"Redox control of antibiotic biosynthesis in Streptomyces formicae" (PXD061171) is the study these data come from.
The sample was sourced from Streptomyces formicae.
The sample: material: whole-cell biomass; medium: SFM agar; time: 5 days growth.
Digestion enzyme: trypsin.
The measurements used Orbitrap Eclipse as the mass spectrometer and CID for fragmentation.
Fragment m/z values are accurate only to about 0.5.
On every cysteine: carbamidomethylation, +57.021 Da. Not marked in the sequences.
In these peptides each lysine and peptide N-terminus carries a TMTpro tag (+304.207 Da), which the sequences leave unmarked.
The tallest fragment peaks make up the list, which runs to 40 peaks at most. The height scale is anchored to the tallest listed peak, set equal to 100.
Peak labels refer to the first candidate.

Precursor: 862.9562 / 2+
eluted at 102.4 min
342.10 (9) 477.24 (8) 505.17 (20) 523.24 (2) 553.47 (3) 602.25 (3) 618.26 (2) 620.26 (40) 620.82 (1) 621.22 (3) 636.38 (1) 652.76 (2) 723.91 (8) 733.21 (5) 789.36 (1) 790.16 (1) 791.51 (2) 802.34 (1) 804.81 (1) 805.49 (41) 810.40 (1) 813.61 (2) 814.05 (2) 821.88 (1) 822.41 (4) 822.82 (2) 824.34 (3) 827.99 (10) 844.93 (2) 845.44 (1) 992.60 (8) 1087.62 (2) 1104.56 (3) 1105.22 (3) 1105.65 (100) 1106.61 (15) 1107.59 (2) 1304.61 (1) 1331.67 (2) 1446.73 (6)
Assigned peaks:
| m/z | ion |
|---|---|
| 505.17 | y4-H2O |
| 523.24 | y4 |
| 602.25 | y5-H2O |
| 620.26 | y5 |
| 636.38 | b3 |
| 733.21 | y6 |
| 992.60 | b6 |
| 1087.62 | b7-H2O |
| 1105.65 | b7 |
| 1106.61 | b7 isotope |
| 1446.73 | b10 |
Ranked matches:
  ALFNELLPEDYP (confident)
Modifications: only the fixed ones
Mass error: -0.9 ppm
Share of listed intensity explained: 62%
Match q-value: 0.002
Specificity: one end was not made by the enzyme
Order not shown by the fragments: A1-F3, N4-L6, E9-D10, Y11-P12